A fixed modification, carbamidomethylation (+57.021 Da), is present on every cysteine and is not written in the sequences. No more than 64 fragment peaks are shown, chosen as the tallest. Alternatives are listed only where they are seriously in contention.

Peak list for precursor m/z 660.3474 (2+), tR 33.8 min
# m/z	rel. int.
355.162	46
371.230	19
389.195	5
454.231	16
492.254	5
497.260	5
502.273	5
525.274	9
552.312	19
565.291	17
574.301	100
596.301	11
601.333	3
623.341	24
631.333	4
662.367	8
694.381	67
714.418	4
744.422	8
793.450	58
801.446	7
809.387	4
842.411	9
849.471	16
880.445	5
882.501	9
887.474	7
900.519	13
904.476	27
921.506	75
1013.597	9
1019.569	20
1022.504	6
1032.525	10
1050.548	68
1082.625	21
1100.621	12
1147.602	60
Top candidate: ATPEQVAAYT[+27.9949]LK
Estimated confidence: 0.85
Molecular formula: C59H94N14O20 | Calculated monoisotopic mass: 1318.6769 Da | Share of listed intensity explained: 76% | Backbone bonds with an ion: 7 of 11 | Precursor neutral mass: 1318.680 Da | Order taken from the database: A1-T2, Y9-K12
Interpreted peaks: {"y4": 552.312, "y5 +A": 623.341, "y6 +A": 694.381, "y7 +V": 793.450, "y8 +Q": 921.506, "y9 +E": 1050.548, "y10 +P": 1147.602, "y10++": 574.301, "y3-H2O": 371.230, "y8-NH3": 904.476, "y9-H2O": 1032.525, "y10-H2O++": 565.291, "int PEQ": 355.162, "int PEQV": 454.231, "int PEQVAA": 596.301}

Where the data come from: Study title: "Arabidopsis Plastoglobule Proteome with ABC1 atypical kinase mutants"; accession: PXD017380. Species of origin: Arabidopsis thaliana. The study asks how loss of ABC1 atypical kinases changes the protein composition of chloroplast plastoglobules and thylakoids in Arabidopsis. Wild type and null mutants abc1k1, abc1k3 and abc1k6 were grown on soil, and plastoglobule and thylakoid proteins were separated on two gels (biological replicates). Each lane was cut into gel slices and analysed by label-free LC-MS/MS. Sample details: strain: Col-0; time: 2.5 weeks growth; medium: soil, 16 hour photoperiod. Proteolytic enzyme: trypsin. Instrument: Q Exactive.